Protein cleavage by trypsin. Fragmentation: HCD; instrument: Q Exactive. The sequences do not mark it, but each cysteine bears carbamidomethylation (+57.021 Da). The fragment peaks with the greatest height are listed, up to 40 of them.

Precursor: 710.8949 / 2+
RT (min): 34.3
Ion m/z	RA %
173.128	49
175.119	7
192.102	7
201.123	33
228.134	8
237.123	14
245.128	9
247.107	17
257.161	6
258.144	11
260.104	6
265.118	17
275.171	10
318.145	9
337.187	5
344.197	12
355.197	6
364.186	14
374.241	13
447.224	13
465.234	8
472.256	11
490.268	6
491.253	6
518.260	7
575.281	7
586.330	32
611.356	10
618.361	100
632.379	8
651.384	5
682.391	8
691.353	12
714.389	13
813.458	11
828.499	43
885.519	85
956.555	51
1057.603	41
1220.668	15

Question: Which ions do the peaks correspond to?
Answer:
  173.128 a2
  201.123 b2
  228.134 int(VQ)
  237.123 int(YT-CO)
  245.128 int(PF)
  247.107 int(YT-H2O)
  257.161 y2-H2O
  258.144 y2-NH3
  265.118 int(YT)
  275.171 y2
  344.197 int(PFV)
  364.186 b3
  374.241 y3
  447.224 b4-H2O
  465.234 b4
  472.256 int(PFVQ)
  518.260 b5-H2O
  575.281 b6-H2O
  618.361 y5
  682.391 int(PLPFVQ)
  828.499 y7
  885.519 y8
  956.555 y9
  1057.603 y10
  1220.668 y11

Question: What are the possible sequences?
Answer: SLYTAGPLPFVQK
Assignment confidence: 0.99